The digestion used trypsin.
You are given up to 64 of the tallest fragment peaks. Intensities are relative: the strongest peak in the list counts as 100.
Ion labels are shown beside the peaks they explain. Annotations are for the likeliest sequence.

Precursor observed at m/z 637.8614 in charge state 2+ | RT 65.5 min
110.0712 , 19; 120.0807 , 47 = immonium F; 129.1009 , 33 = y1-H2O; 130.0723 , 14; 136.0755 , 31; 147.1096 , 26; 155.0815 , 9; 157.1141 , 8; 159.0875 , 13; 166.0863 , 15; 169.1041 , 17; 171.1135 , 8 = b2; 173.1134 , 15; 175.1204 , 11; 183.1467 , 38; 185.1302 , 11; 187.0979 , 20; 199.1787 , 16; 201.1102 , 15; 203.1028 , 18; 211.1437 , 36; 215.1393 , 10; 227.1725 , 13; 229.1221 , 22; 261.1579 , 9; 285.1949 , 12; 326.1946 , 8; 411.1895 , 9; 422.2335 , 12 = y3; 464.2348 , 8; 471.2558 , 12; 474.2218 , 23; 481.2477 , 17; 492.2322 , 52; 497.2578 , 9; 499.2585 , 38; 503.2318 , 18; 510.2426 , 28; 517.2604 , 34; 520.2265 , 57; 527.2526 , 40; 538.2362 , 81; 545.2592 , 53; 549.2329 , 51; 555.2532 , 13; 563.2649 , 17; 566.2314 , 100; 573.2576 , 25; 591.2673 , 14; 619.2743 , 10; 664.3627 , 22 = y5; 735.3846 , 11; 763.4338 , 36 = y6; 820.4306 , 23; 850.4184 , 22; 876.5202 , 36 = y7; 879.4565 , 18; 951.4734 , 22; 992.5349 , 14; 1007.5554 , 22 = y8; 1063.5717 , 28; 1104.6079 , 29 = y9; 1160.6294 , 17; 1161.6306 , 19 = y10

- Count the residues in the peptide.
  11 residues.

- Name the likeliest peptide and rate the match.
  LGPMLVELFQK 0.99

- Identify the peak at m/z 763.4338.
  Identity of m/z 763.4338: y6 - the last 6 residues (VELFQK), charge 1+.

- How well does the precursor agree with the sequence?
  Theoretical m/z 637.8625; mass error -1.7 ppm.

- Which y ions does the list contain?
  y3, y5, y6, y7, y8, y9 and y10.

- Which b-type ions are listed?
  b2.